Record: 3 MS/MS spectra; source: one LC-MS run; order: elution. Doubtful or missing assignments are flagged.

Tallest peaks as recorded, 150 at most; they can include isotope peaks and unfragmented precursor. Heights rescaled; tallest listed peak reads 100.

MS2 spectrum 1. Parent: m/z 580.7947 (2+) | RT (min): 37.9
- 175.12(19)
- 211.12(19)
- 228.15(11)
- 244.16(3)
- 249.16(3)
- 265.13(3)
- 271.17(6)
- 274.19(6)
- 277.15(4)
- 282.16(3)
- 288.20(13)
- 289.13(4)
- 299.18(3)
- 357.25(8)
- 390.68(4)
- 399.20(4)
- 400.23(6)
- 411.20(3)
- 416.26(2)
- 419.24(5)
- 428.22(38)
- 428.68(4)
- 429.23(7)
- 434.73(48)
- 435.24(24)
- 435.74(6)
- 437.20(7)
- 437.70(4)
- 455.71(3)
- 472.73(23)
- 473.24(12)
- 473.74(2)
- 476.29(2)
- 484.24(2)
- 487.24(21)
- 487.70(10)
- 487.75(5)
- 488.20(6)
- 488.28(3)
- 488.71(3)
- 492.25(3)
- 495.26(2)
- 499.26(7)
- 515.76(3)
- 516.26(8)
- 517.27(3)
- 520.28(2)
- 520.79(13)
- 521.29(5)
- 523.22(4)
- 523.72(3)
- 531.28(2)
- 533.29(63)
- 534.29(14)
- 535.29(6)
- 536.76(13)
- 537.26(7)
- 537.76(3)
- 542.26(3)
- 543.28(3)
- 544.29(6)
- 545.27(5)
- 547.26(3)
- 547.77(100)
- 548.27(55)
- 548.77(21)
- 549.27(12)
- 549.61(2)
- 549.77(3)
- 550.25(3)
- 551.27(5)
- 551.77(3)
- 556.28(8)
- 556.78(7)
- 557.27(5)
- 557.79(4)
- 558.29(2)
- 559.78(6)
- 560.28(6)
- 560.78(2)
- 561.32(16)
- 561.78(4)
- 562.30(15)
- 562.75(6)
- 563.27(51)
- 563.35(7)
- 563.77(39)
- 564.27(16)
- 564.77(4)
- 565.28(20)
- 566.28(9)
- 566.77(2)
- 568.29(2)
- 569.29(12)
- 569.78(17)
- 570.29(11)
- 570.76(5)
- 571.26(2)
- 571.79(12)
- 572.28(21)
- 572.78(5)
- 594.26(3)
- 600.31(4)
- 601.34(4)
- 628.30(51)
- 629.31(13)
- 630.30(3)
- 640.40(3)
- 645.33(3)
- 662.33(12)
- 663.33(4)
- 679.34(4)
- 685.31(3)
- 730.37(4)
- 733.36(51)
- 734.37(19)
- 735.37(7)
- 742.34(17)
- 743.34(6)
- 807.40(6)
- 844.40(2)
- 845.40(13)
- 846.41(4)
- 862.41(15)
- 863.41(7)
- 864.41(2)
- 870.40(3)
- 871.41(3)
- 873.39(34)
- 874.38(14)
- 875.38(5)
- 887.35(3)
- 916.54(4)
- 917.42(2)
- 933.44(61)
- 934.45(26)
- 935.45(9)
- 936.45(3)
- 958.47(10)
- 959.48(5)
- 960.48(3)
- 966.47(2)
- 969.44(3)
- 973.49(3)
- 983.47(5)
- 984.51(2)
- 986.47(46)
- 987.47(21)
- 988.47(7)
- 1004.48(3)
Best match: ARAQ[+0.9840]AENMIR
Confidence in the match: 0.99
Theoretical neutral mass: 1159.5768 Da
Cleavages seen: 9 of 9
Ion assignments: 175.12 y1; 288.20 y2; 419.24 y3; 533.29 y4; 662.33 y5; 733.36 y6; 862.41 y7; 933.44 y8; 545.27 y9 2+; 228.15 b2; 299.18 b3; 428.22 b4; 499.26 b5; 628.30 b6; 742.34 b7; 873.39 b8; 437.20 b8 2+; 986.47 b9; 271.17 y2-NH3; 516.26 y4-NH3; 844.40 y7-H2O; 536.76 y9-NH3 2+; 211.12 b2-NH3; 282.16 b3-NH3; 411.20 b4-NH3; 428.68 b8-NH3 2+; 969.44 b9-NH3; 400.23 a4; 600.31 a6; 958.47 a9; 571.79 parent-H2O 2+; 572.28 parent-NH3 2+; 429.23 b4 iso1; 437.70 b8 2+ iso1; 534.29 y4 iso1; 535.29 y4 iso2; 537.26 y9-NH3 2+ iso1; 537.76 y9-NH3 2+ iso2; 572.78 parent-NH3 2+ iso1; 629.31 b6 iso1; 663.33 y5 iso1; 734.37 y6 iso1; 735.37 y6 iso2; 743.34 b7 iso1; 863.41 y7 iso1; 864.41 y7 iso2; 874.38 b8 iso1; 934.45 y8 iso1; 935.45 y8 iso2; 936.45 y8 iso3; 959.48 a9 iso1; 960.48 a9 iso2; 987.47 b9 iso1; 988.47 b9 iso2

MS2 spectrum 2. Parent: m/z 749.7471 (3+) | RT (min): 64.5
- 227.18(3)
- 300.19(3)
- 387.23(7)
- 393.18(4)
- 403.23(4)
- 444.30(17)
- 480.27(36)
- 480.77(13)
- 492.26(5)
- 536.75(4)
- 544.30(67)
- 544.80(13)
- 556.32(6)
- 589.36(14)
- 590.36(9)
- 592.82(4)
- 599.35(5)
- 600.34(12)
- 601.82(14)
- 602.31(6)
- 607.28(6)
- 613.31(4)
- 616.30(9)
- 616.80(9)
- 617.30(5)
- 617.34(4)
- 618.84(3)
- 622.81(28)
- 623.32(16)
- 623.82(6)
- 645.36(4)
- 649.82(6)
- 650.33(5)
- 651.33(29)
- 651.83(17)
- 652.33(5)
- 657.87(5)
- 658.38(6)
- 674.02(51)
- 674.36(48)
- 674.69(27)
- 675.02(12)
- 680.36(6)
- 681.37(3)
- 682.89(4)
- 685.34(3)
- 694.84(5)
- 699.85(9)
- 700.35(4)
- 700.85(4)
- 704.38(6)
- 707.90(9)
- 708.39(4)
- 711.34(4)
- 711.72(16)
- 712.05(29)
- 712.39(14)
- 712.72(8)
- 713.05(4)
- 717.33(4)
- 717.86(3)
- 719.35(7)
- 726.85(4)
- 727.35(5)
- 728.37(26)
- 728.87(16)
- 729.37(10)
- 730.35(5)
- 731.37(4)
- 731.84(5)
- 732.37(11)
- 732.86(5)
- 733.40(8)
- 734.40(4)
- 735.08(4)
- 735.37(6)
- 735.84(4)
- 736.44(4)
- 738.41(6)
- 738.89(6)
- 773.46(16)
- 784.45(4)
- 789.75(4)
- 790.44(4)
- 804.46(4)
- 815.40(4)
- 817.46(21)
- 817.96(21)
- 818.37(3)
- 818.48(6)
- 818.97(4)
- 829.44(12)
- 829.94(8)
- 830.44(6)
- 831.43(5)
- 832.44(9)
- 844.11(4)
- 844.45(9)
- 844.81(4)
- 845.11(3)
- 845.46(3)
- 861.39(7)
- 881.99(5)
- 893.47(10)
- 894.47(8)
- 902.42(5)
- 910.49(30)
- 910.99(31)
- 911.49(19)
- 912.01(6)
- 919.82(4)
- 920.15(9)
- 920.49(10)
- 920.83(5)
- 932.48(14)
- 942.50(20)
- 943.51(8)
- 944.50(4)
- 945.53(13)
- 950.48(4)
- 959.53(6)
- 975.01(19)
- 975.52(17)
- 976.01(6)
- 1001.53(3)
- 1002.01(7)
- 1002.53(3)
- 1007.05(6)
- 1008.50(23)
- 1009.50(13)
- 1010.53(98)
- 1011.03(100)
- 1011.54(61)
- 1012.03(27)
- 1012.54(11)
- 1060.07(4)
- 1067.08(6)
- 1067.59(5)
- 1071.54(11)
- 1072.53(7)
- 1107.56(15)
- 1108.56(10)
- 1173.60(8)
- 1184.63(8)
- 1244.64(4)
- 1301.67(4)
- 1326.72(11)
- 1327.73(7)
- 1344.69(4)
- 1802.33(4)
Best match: ILAEGEPTKAYKIQDLEISK with an M+1 precursor
Confidence in the match: 0.99
Theoretical neutral mass: 2245.2206 Da
Cleavages seen: 13 of 19
Ion assignments: 589.36 y5; 704.38 y6; 832.44 y7; 945.53 y8; 618.84 y10 2+; 817.46 y14 2+; 881.99 y15 2+; 910.49 y16 2+; 975.01 y17 2+; 674.02 y18 3+; 1067.08 y19 2+; 711.72 y19 3+; 227.18 b2; 613.31 b6; 1010.53 b10; 1173.60 b11; 707.90 b13 2+; 829.44 b15 2+; 1007.05 b18 2+; 815.40 y7-NH3; 645.36 y11-H2O 2+; 1001.53 y18-H2O 2+; 1002.01 y18-NH3 2+; 590.36 y5 iso1; 674.36 y18 3+ iso1; 674.69 y18 3+ iso2; 675.02 y18 3+ iso3; 712.05 y19 3+ iso1; 712.39 y19 3+ iso2; 712.72 y19 3+ iso3; 817.96 y14 2+ iso1; 910.99 y16 2+ iso1; 911.49 y16 2+ iso2; 975.52 y17 2+ iso1; 976.01 y17 2+ iso2; 1011.54 b10 iso1; 1012.54 b10 iso2

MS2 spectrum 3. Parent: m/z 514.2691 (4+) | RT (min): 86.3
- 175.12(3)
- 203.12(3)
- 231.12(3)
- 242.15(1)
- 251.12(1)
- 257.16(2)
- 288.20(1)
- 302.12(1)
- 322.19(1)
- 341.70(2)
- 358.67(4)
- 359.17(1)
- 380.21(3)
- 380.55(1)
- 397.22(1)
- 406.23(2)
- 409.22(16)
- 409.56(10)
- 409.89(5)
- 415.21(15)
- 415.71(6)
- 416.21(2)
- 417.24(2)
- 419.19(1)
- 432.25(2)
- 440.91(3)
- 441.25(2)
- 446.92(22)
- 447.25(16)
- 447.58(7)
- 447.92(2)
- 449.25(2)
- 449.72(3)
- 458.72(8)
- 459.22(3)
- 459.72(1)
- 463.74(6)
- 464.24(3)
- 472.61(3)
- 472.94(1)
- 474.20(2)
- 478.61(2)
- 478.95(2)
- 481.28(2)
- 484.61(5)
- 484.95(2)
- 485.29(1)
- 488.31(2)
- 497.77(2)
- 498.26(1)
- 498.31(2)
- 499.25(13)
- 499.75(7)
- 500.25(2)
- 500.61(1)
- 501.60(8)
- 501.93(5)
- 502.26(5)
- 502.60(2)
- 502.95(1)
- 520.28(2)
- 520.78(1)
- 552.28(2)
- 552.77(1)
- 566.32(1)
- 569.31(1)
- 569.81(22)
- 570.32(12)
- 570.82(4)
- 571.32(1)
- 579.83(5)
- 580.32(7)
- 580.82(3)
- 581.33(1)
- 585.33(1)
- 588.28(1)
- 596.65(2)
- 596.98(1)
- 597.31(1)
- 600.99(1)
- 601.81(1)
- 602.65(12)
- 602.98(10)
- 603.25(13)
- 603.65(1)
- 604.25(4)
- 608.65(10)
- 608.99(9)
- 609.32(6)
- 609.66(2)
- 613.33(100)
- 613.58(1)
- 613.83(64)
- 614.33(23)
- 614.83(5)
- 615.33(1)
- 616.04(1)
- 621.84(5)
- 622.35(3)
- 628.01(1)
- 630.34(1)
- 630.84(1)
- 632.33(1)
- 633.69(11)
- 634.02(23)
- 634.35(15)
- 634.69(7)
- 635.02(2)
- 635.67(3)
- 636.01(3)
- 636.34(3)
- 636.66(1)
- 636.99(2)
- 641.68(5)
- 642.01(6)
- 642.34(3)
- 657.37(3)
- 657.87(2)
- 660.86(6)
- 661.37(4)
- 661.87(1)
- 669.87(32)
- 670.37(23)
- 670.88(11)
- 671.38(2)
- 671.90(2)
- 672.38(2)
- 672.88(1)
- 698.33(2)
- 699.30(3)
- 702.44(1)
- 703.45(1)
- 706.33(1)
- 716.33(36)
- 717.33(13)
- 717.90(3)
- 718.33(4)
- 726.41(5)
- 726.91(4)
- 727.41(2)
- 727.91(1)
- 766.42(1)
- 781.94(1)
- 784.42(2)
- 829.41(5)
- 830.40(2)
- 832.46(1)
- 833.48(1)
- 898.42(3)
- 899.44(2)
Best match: MVNQ[+0.9840]ELLSVIDQ[+0.9840]LHREK
Confidence in the match: 0.55
Runners-up: MVN[+0.9840]QELLSVIDQ[+0.9840]LHREK (confidence 0.45)
The site of the modification is ambiguous.
Ion assignments (first sequence): 432.25 y3; 569.31 y4; 341.70 y5 2+; 406.23 y6 2+; 463.74 y7 2+; 520.28 y8 2+; 569.81 y9 2+; 380.21 y9 3+; 613.33 y10 2+; 409.22 y10 3+; 669.87 y11 2+; 446.92 y11 3+; 726.41 y12 2+; 484.61 y12 3+; 608.65 y15 3+; 641.68 y16 3+; 231.12 b2; 474.20 b4; 603.25 b5; 716.33 b6; 829.41 b7; 636.66 b16 3+; 397.22 y6-H2O 2+; 660.86 y11-H2O 2+; 717.90 y12-NH3 2+; 699.30 b6-NH3; 898.42 b8-H2O; 203.12 a2; 380.55 y9 3+ iso1; 409.56 y10 3+ iso1; 409.89 y10 3+ iso2; 447.25 y11 3+ iso1; 447.58 y11 3+ iso2; 447.92 y11 3+ iso3; 464.24 y7 2+ iso1; 484.95 y12 3+ iso1; 520.78 y8 2+ iso1; 570.32 y9 2+ iso1; 570.82 y9 2+ iso2; 571.32 y9 2+ iso3; 604.25 b5 iso1; 608.99 y15 3+ iso1; 609.32 y15 3+ iso2; 609.66 y15 3+ iso3; 613.83 y10 2+ iso1; 614.33 y10 2+ iso2; 614.83 y10 2+ iso3; 636.99 b16 3+ iso1; 642.01 y16 3+ iso1; 642.34 y16 3+ iso2; 661.37 y11-H2O 2+ iso1; 661.87 y11-H2O 2+ iso2; 670.37 y11 2+ iso1; 670.88 y11 2+ iso2; 671.38 y11 2+ iso3; 717.33 b6 iso1; 718.33 b6 iso2; 726.91 y12 2+ iso1; 727.41 y12 2+ iso2; 727.91 y12 2+ iso3

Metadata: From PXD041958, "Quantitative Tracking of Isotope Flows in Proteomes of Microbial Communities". Proteolysis was carried out with trypsin. Precursors were fragmented using CID; instrument: LTQ Orbitrap Velos.